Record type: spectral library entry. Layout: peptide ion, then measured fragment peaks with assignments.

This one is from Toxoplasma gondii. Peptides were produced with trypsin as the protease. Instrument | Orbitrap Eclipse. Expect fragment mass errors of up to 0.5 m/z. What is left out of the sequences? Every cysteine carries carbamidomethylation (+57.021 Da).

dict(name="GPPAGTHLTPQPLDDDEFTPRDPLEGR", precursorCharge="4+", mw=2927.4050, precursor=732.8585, mz=np.array([127.1, 129.1, 155.1, 175.1, 226.1, 232.0, 520.4, 529.5, 571.4, 572.4, 577.4, 585.4, 592.6, 596.8, 624.9, 650.7, 659.1, 660.4, 667.4, 678.4, 700.5, 714.4, 715.2, 716.6, 724.2, 725.8, 727.1, 759.5, 774.1, 775.1, 816.9, 831.6, 832.6, 833.5, 869.5, 875.6, 876.7, 877.6, 888.2, 889.3, 893.4, 903.6, 904.5, 912.6, 914.6, 920.1, 926.0, 927.2, 928.5, 936.8, 937.6, 991.9, 992.6, 1041.6, 1042.6, 1049.0, 1049.7, 1057.6, 1099.8, 1100.7, 1102.8, 1156.6, 1157.5, 1301.7]), int=np.array([32, 8, 13, 5, 8, 9, 6, 10, 24, 9, 9, 4, 5, 7, 27, 5, 10, 6, 5, 8, 9, 5, 6, 13, 5, 5, 8, 6, 13, 5, 9, 23, 12, 8, 6, 5, 5, 5, 12, 5, 7, 6, 5, 5, 5, 31, 100, 7, 6, 90, 31, 5, 5, 6, 5, 15, 31, 7, 12, 9, 6, 5, 7, 7]), annotation=["a(2)", "", "b(2)", "y(1)", "", "y(2)", "", "b(11)^2+", "y(5)", "y(5) isotope", "", "", "", "", "y(16)^3+", "", "y(11)^2+", "", "", "", "", "", "", "y(12)^2+", "", "", "", "", "y(13)^2+", "", "y(21)^3+", "y(14)^2+", "", "", "", "", "", "", "y(15)^2+", "", "", "", "", "", "", "", "", "", "", "y(16)^2+", "", "", "", "", "", "y(18)^2+", "", "b(11)", "y(19)^2+", "", "", "", "", ""])
Estimated confidence: 0.99

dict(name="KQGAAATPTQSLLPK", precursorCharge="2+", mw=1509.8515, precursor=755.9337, mz=np.array([101.1, 129.1, 130.1, 147.1, 175.2, 201.2, 211.2, 221.2, 226.1, 239.2, 240.1, 244.2, 257.1, 354.2, 357.4, 456.3, 469.2, 493.4, 512.5, 521.4, 527.3, 529.3, 560.0, 569.0, 570.2, 582.3, 599.5, 610.4, 628.4, 640.4, 641.6, 646.5, 654.7, 682.6, 691.5, 692.5, 698.3, 713.4, 723.6, 729.0, 737.4, 738.6, 747.3, 764.8, 775.7, 808.4, 883.6, 884.6, 888.3, 910.6, 911.5, 984.7, 985.6, 986.6, 1023.6, 1055.6, 1126.7, 1129.6, 1154.7, 1249.8, 1254.8, 1255.8, 1267.8, 1268.8]), int=np.array([11, 47, 9, 9, 9, 10, 9, 16, 23, 10, 12, 100, 12, 9, 11, 18, 9, 36, 32, 20, 22, 9, 17, 16, 11, 9, 10, 10, 34, 16, 11, 11, 14, 12, 21, 9, 13, 18, 9, 11, 10, 15, 31, 22, 11, 14, 35, 10, 18, 30, 22, 16, 35, 16, 11, 9, 17, 9, 16, 10, 25, 11, 40, 20]), annotation=["a(1)", "y(1)-H2O", "", "y(1)", "", "", "", "", "y(2)-H2O", "b(2)-H2O", "b(2)-NH3", "y(2)", "b(2)", "", "y(3)", "b(5)", "", "", "", "", "b(6)", "", "", "", "", "", "y(12)^2+", "b(7)-H2O", "b(7)", "", "", "", "", "", "", "", "", "", "", "", "", "", "parent-H2O^2+", "", "", "", "y(8)", "y(8) isotope", "", "", "", "y(9)", "", "", "b(11)-H2O", "y(10)", "y(11)", "", "b(12)", "b(13)-H2O", "y(13)", "y(13) isotope", "b(13)", "b(13) isotope"])
Estimated confidence: 0.99

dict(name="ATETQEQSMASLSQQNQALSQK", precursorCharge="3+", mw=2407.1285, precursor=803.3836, mz=np.array([130.1, 147.1, 155.1, 201.2, 216.1, 240.1, 257.2, 258.1, 275.2, 284.2, 359.2, 362.2, 363.2, 403.2, 458.3, 475.3, 487.2, 504.4, 513.6, 529.4, 531.3, 546.4, 573.6, 623.1, 624.3, 642.3, 657.4, 660.5, 675.4, 718.8, 729.4, 738.0, 753.2, 759.6, 762.8, 768.8, 770.5, 771.5, 774.3, 785.0, 786.5, 788.5, 789.5, 790.3, 794.2, 795.3, 805.5, 840.5, 857.6, 875.6, 899.6, 900.6, 916.6, 917.5, 988.5, 1027.5, 1044.7, 1077.6, 1078.8, 1114.7, 1131.7, 1132.6, 1146.5, 1147.6]), int=np.array([16, 18, 20, 12, 27, 14, 14, 19, 14, 19, 14, 100, 19, 13, 15, 35, 14, 14, 14, 12, 20, 40, 14, 14, 13, 19, 20, 16, 14, 15, 14, 14, 15, 16, 15, 15, 14, 56, 14, 15, 14, 75, 31, 17, 23, 19, 16, 19, 19, 17, 26, 16, 37, 26, 19, 13, 23, 18, 13, 13, 72, 29, 19, 13]), annotation=["y(1)-NH3", "y(1)", "", "", "", "", "", "", "y(2)", "b(3)-H2O", "", "y(3)", "y(3) isotope", "b(4)", "y(4)-NH3", "y(4)", "", "", "", "y(5)-NH3", "b(5)", "y(5)", "", "y(11)^2+", "", "b(6)-H2O", "y(6)-NH3 or y(12)-H2O^2+", "b(6)", "", "", "", "b(14)-H2O^2+", "", "", "", "", "y(7)-H2O", "", "", "", "", "y(7)", "y(7) isotope", "", "", "", "", "", "", "", "y(8)-NH3", "y(8)-NH3 isotope", "y(8)", "y(8) isotope", "b(9)-H2O", "", "y(9)", "b(10)", "b(10) isotope", "y(10)-NH3", "y(10)", "y(10) isotope", "b(11)-H2O", "b(11)-H2O isotope"])
Estimated confidence: 0.99